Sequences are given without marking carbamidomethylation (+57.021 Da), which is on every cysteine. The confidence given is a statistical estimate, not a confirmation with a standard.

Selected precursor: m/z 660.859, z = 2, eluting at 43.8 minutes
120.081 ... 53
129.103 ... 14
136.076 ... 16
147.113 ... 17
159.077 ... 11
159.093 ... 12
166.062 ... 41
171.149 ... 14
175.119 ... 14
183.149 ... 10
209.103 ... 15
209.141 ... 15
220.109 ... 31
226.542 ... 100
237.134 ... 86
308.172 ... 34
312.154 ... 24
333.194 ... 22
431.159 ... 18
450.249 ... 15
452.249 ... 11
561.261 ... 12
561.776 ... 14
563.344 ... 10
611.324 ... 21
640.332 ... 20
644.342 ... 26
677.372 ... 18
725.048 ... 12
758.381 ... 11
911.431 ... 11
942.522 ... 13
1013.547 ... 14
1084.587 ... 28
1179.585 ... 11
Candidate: VHAAALNPVDWK
Probability correct: 0.99
Formula: C61H93N17O16; Calculated monoisotopic mass: 1319.6986 Da; Intensity explained: 49%; Neutral mass: 1319.703 Da
Peak labels:
237.134  b2
308.172  b3
1084.587  y10
644.342  y5
312.154  int(PVD)
333.194  y2
611.324  y11++
677.372  b7
147.113  y1
209.141  a2
209.103  int(HA)
450.249  b5
129.103  y1-H2O
1013.547  y9
942.522  y8
159.093  immonium W
758.381  y6

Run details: Sample species: Fomitopsis pinicola. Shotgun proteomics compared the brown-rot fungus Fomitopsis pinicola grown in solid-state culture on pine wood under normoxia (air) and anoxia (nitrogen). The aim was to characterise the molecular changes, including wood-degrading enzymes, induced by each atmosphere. The peptides come from proteins digested with trypsin. The experiment used Orbitrap Exploris 480 as its mass spectrometer.